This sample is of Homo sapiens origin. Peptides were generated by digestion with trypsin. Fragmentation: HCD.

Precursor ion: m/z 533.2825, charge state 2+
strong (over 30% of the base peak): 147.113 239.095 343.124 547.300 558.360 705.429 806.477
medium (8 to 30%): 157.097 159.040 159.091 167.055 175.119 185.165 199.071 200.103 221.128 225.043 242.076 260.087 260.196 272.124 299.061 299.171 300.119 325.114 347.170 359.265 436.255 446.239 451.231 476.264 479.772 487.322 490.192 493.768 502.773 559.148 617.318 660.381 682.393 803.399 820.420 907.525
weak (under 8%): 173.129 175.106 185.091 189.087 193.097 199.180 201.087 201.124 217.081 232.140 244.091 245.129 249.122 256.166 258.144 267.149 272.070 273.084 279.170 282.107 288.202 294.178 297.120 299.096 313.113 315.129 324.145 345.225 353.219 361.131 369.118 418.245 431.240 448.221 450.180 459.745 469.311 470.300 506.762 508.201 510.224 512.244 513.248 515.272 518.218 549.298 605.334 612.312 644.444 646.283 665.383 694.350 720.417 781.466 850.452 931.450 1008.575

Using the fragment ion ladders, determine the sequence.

The precursor at m/z 533.2825 with charge 2+ has a neutral mass of 1064.550 Da.

y-ion ladder, read starting at the C-terminus, from H2O plus a proton (19.018):
y1 147.113: +128.095 = K
y2 260.196: +113.083 = L/I
y3 359.265: +99.069 = V
y4 487.322: +128.057 = Q
y5 558.360: +71.038 = A
y6 705.429: +147.069 = F
y7 806.477: +101.048 = T
y8 907.525: +101.048 = T
Whole peptide (MH+) minus the last y ion: 158.03 = D with the terminal +43.01

Reading the b ions from the N-terminus, with a proton (1.007) as the start:
b1 159.040: +158.033 = D with the terminal +43.01
b2 260.087: +101.047 = T
b3 361.131: +101.044 = T
b4 508.201: +147.070 = F

For the matched peptide, [+43.0058]-DTTFAQVLK, the calculated mass is 1064.550 Da. The masses do not tell L from I, so that choice is not read from the ladders.

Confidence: 99%
Interpreted peaks: 147.113 = y1, 159.040 = b1, 200.103 = int. AQ, 221.128 = int. TF-CO, 242.076 = b2-H2O, 249.122 = int. TF, 260.087 = b2, 260.196 = y2, 299.171 = int. AQV, 343.124 = b3-H2O, 347.170 = int. FAQ, 353.219 = y6^2, 359.265 = y3, 361.131 = b3, 446.239 = int. FAQV, 448.221 = int. TFAQ, 469.311 = y4-H2O, 470.300 = y4-NH3, 487.322 = y4, 490.192 = b4-H2O, 508.201 = b4, 558.360 = y5, 705.429 = y6, 806.477 = y7, 907.525 = y8